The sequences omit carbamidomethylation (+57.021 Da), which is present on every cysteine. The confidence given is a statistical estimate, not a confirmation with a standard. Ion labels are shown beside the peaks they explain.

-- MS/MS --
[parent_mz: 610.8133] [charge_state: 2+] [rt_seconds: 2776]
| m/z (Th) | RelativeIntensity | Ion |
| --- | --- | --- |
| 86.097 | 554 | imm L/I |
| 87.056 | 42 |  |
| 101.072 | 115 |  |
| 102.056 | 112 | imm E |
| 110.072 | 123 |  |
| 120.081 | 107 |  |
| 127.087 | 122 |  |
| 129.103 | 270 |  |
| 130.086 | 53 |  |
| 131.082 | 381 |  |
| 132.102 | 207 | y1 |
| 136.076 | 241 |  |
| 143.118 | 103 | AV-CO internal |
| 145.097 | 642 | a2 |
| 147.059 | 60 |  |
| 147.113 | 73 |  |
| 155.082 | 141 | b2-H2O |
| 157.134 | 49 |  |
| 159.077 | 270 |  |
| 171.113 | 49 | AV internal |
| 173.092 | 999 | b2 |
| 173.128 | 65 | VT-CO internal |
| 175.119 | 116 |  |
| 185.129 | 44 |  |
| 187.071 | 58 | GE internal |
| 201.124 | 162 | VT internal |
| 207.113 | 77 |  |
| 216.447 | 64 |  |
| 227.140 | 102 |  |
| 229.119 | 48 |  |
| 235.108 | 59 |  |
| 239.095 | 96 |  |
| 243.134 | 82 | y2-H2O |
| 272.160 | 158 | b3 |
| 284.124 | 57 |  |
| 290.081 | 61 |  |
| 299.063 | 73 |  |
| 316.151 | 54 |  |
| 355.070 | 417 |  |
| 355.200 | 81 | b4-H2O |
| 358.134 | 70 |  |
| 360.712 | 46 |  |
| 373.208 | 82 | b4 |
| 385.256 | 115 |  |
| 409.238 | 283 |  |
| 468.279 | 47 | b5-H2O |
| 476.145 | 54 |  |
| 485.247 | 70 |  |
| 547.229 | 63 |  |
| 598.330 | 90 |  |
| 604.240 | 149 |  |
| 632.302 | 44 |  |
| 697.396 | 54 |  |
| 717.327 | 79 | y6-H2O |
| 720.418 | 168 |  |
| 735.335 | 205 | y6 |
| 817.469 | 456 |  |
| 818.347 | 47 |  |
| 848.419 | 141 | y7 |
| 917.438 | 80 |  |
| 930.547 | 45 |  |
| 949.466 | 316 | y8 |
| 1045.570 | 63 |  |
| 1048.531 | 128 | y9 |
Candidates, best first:
- TAVTIK[Methyl]DCGEL 0.99
Modifications: methylation on K6 | Chemical formula: C51H89N13O19S | Calculated monoisotopic mass: 1219.6118 Da | Error: +0.2 ppm | Intensity explained: 47% | From protein: Peptidyl-prolyl cis-trans isomerase (Esi_0107_0076, D7FHE4) | Location: 170-180 | Organism: Ectocarpus siliculosus | Order taken from the database: T1-A2, K6-E10
Probably mixed in: SASDLANQDLPPTHPIR (3+), giving b2 159.077, y1 175.119, y3 385.256, y6 720.418, y7 817.469, y8 930.547

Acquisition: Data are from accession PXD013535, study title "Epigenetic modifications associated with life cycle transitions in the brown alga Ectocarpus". The sample comes from Ectocarpus siliculosus. The sample: strain: Ec32; material: histones from isolated nuclei; extract: acid-extracted histones, SDS-PAGE gel band, protease digest. Proteolysis was carried out with trypsin. Recorded with HCD fragmentation (instrument: Q Exactive HF-X).